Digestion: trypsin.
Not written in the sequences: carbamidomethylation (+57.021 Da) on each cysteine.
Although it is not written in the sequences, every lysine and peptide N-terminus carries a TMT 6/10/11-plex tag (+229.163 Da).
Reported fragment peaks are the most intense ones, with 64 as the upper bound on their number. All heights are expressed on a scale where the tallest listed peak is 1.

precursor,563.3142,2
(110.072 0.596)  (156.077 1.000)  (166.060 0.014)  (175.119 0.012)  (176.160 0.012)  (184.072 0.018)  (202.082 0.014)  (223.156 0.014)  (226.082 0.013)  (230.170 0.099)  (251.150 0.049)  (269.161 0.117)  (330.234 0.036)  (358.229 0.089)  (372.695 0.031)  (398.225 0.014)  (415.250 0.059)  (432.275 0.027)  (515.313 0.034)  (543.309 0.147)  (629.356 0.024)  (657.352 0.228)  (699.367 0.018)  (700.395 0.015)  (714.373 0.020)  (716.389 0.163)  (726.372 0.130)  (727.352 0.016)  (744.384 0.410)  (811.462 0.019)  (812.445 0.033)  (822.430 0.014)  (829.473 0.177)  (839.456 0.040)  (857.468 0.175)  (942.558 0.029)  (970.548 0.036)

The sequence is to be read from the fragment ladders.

Precursor record: m/z 563.3142 | charge 2+ | neutral mass 1124.614 Da.

Take a proton (1.007) as the start and read the b series from the N-terminus:
b1 358.229: +357.222 = Q with the terminal +229.16
b2 415.250: +57.021 = G
b3 543.309: +128.059 = Q
b4 657.352: +114.043 = N
b5 744.384: +87.032 = S
b6 857.468: +113.084 = L/I
b7 970.548: +113.080 = L/I
How far from the last b ion to MH+ minus water? 137.06 = H

The matched sequence, QGQNSLLH, has a theoretical mass of 1124.614 Da. Note that the steps do not separate L from I.

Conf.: confident, 99%
Annotated peaks: imm. H = 110.072; y1 = 156.077; int NS-H2O = 184.072; int NS = 202.082; intact tag = 230.170; y2-H2O = 251.150; y2 = 269.161; a1 = 330.234; b1 = 358.229; b2-NH3 = 398.225; b2 = 415.250; a3 = 515.313; b3 = 543.309; a4 = 629.356; b4 = 657.352; a5 = 716.389; b5-H2O = 726.372; b5-NH3 = 727.352; b5 = 744.384; a6 = 829.473; b6-H2O = 839.456; b6 = 857.468; a7 = 942.558; b7 = 970.548